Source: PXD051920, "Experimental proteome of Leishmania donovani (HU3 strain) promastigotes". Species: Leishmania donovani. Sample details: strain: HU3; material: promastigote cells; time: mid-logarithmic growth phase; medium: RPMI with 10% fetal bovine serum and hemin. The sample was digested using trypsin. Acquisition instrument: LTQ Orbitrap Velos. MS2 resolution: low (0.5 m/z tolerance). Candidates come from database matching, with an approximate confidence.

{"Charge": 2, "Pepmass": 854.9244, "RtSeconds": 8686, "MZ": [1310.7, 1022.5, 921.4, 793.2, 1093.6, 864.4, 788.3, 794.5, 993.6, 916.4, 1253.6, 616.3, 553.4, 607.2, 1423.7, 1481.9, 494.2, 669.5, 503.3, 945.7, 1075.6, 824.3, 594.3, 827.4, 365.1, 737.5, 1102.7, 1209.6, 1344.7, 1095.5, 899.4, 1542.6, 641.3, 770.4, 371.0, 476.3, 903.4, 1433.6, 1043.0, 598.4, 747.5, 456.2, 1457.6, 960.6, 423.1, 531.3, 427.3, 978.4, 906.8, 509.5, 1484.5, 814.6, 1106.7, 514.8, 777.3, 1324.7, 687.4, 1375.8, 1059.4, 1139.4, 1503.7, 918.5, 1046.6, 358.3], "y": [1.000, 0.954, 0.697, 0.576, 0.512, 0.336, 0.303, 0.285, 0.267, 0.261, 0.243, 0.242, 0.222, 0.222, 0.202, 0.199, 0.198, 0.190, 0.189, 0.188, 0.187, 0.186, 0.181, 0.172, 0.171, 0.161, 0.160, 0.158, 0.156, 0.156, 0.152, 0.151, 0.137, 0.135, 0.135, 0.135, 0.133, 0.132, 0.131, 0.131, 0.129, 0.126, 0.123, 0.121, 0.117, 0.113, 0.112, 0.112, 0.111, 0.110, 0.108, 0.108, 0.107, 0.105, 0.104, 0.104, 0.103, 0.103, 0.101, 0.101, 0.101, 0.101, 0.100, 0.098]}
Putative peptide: GLDIGC(cam)ATGASVLEMSK
Confidence: almost certain
Modifications: carbamidomethylation on C6 | Formula: C70H121N19O26S2 | Explained intensity: 52% | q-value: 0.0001 | Protein: Methyltransferase domain containing protein, putative (CGC20_5450, A0A3S7X035) | Organism: Leishmania donovani | Neutral mass: 1707.834 Da
Annotated peaks: 1310.7 y13, 1022.5 y10, 921.4 y9, 793.2 y7, 1093.6 y11, 864.4 y8, 788.3 b8, 916.4 b10, 1253.6 y12, 616.3 b6, 607.2 y5, 1423.7 y14, 494.2 y4, 827.4 b9-H2O, 365.1 y3, 1344.7 b14, 903.4 y9-H2O, 456.2 b5, 1457.6 b15-H2O, 687.4 b7